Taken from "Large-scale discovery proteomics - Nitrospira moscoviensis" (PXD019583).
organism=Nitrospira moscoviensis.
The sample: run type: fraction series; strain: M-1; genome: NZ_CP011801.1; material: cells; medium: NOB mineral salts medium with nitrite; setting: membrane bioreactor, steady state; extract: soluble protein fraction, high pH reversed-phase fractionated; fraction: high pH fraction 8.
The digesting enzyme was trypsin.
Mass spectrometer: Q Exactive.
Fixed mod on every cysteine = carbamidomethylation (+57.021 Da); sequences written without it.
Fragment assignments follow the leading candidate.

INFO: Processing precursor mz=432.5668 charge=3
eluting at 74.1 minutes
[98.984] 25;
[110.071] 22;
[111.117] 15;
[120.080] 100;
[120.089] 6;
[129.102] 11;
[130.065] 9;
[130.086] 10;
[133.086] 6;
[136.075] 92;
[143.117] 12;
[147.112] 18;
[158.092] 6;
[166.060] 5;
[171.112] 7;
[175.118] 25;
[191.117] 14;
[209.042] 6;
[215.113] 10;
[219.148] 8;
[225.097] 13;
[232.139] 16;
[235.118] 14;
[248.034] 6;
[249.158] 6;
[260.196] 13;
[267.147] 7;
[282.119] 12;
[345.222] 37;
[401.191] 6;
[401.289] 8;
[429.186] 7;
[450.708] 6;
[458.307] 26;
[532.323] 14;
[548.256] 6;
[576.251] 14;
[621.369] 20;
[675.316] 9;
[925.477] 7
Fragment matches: 120.080 (F immonium); 136.075 (Y immonium); 345.222 (y3); 458.307 (y4); 175.118 (y1); 110.071 (H immonium); 621.369 (y5); 232.139 (y2); 576.251 (b5); 225.097 (b2); 282.119 (b3); 143.117 (internal LG-CO); 215.113 (y2-NH3); 675.316 (b6); 171.112 (internal LG); 429.186 (b4); 401.191 (a4); 158.092 (y1-NH3); 548.256 (a5)
Ranked matches:
#1 SHGFFVYILGR, probability 99%
Modified residues: none
Monoisotopic mass: 1294.6822 Da
Share of listed intensity explained: 67%
Backbone bonds with an ion: 9 of 10
Taxon: Nitrospira moscoviensis
Neutral mass: 1294.679 Da
Residues whose order the peaks leave open: S1-H2